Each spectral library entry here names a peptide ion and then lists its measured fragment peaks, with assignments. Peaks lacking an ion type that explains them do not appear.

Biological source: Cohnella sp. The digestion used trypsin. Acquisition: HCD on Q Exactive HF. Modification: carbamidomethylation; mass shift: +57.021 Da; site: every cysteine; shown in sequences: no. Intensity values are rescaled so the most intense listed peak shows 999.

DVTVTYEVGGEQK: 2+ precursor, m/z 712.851
101.071 | 54 imm Q
102.055 | 60 imm E
129.103 | 201 y1-H2O
130.087 | 75 y1-NH3
136.076 | 310 imm Y
147.113 | 145 y1
173.129 | 260 int(VT-CO)
183.113 | 107 int(VT-H2O)
187.108 | 569 a2
201.125 | 370 int(VT)
211.107 | 44 int(EV-H2O)
215.103 | 476 b2
229.119 | 77 int(EV)
257.162 | 55 y2-H2O
258.146 | 49 y2-NH3
275.170 | 90 y2
284.162 | 62 int(TVT-H2O)
288.157 | 46 a3
298.140 | 599 b3-H2O
302.171 | 82 int(TVT)
316.152 | 394 b3
397.210 | 281 b4-H2O
415.219 | 65 b4
461.237 | 92 y4
498.253 | 63 b5-H2O
516.266 | 71 b5
518.258 | 325 y5
596.799 | 92 y11-H2O 2+
617.326 | 301 y6
703.836 | 164 parent-H2O 2+
746.369 | 317 y7
889.421 | 46 b8-H2O
909.434 | 410 y8
992.466 | 68 y9-H2O
993.454 | 59 y9-NH3
1010.478 | 999 y9
1109.544 | 242 y10
1210.603 | 228 y11
Assignment confidence: 99%

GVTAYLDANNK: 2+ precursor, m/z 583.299
129.102 | 999 a2
130.087 | 535 y1-NH3
136.076 | 432 imm Y
147.113 | 293 y1
157.097 | 315 b2
240.135 | 208 b3-H2O
258.146 | 129 b3
311.171 | 253 b4-H2O
329.183 | 107 b4
375.200 | 111 y3
446.239 | 193 y4
561.264 | 494 y5
674.346 | 439 y6
837.409 | 251 y7
908.452 | 164 y8
1009.494 | 160 y9
Assignment confidence: 99%

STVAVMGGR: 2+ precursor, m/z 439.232
161.092 | 222 a2
171.076 | 182 b2-H2O
175.119 | 191 y1
189.087 | 267 b2
270.145 | 406 b3-H2O
272.134 | 56 y3-NH3
288.156 | 129 b3
289.161 | 194 y3
341.182 | 92 b4-H2O
359.192 | 97 b4
403.176 | 59 y4-NH3
420.202 | 530 y4
430.721 | 59 parent-NH3 2+
519.272 | 520 y5
590.308 | 999 y6
689.378 | 436 y7
Assignment confidence: 99%